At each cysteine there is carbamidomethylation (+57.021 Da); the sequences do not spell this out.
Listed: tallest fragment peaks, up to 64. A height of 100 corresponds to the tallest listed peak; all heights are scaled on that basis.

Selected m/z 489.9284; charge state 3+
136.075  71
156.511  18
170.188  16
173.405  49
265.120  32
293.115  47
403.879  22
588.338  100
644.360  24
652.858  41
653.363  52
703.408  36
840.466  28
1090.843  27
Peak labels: 703.408 is y6 | 840.466 is y7 | 588.338 is y10++ | 652.858 is y11++ | 293.115 is b2 | 265.120 is a2 | 136.075 is immonium Y | 653.363 is y11++ isotope
Best hit: YEVVHHSQLLSR
Confidence: 90%
Formula: C65H102N20O19; Error: +0.2 ppm; Cleavages seen: 4 of 11; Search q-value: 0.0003; Species: Ferrimicrobium acidiphilum; Precursor neutral mass: 1466.763 Da; Order taken from the database: V3-H5, S7-R12

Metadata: Sample from Ferrimicrobium acidiphilum DSM 19497. Recorded for this sample: strain: DSM 19497; material: cells. Digest: trypsin. Spectra from Orbitrap Fusion, fragmentation method HCD.